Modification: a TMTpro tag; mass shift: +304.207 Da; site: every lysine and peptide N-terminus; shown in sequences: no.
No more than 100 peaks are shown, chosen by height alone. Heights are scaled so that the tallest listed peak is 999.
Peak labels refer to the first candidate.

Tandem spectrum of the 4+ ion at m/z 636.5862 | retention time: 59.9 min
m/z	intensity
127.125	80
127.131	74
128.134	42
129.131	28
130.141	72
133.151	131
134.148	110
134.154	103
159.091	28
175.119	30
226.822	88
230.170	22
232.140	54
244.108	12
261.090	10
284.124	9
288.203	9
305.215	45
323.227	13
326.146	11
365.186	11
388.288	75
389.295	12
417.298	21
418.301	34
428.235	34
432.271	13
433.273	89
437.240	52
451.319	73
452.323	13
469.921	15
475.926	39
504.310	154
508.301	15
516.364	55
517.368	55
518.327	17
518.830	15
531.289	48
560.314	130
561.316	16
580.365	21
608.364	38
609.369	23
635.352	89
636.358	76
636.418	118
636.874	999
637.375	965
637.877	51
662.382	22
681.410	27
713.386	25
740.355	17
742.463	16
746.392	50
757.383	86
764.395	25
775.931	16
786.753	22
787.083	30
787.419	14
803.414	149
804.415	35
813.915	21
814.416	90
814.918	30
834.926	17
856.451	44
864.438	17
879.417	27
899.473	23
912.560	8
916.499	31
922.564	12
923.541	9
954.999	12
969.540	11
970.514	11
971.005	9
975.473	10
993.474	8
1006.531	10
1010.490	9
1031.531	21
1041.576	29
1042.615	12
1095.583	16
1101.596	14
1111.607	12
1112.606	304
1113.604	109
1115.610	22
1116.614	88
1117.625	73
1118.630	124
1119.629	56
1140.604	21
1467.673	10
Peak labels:
175.119,y1 +R
288.203,y2 +I
560.314,y5 +GSQ
746.392,y6 +W
803.414,y7 +G
916.499,y8 +I
1031.531,y9 +D
775.931,y11^2 +KS
954.999,y14^2 +EDN
433.273,b1 +Q
504.310,b2 +A
764.395,b4 +ME
879.417,b5 +D
993.474,b6 +N
713.386,b7^2 +K
814.416,b9^2 +SD
899.473,b11^2 +IG
365.186,y6-NH3^2
662.382,int(DNK)
159.091,imm. W
305.215,cleaved tag
127.125,reporter ion
127.131,reporter ion
128.134,reporter ion
129.131,reporter ion
130.141,reporter ion
133.151,reporter ion
134.148,reporter ion
134.154,reporter ion
561.316,y5 M+1
804.415,y7 M+1
814.918,b9^2 M+1
Candidate: QAMEDNKSDIGWGSQIR
How sure: 99%
Modifications: only the fixed ones
Molecular formula: C96[13C]14H177N27[15N]4O35S
Calculated monoisotopic mass: 2542.3095 Da
Mass error: +2.4 ppm
Explained intensity: 28%
Cleavages seen: 14 of 16
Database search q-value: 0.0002
Neutral mass: 2542.316 Da
Looks chimeric with: LVPEGIEGR, 2+, precursor 637.38. Ions: y2 232.140, b2 517.368, y5 531.289, y7 757.383, y8 856.451, b7 1042.615

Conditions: Proteins were subjected to digestion with trypsin. Source instrument: Orbitrap Fusion Lumos.